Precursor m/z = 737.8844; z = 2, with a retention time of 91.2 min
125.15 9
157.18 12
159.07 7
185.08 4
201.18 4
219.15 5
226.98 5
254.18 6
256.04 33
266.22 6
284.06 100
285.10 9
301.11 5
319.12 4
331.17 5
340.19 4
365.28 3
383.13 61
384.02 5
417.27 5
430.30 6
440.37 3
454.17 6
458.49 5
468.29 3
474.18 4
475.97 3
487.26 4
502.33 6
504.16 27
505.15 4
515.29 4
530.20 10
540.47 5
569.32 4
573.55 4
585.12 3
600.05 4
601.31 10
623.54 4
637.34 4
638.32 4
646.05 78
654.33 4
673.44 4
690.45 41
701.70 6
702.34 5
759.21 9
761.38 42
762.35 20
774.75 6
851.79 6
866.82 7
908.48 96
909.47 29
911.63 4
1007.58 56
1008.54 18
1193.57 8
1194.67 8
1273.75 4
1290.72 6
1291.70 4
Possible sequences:
1. AIPWVFAWSQNR (99%)
Precursor error: +1.7 ppm; Backbone bonds with an ion: 8 of 11; Precursor neutral mass: 1473.754 Da; Order not fixed by the main ion series: W8-S9, Q10-R12
Peak identities:
a2 or y1-H2O	157.18
imm. W	159.07
b2	185.08
a3	254.18
y3	417.27
a4	440.37
b4	468.29
y4-NH3	487.26
y4 or y8^2+	504.16
y10^2+	646.05
y5	690.45
y11^2+	702.34
y6	761.38
y6 13C	762.35
y7	908.48
y7 13C	909.47
y8	1007.58
y8 13C	1008.54
y9	1193.57
y10	1290.72
y10 13C	1291.70

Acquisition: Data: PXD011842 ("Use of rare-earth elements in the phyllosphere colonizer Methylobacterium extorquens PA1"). Species of origin: Methylorubrum extorquens PA1. Protease for the digest: trypsin. MS instrument: Orbitrap Fusion | fragmentation: HCD. Low-resolution MS/MS; allow 0.5 m/z on fragment masses.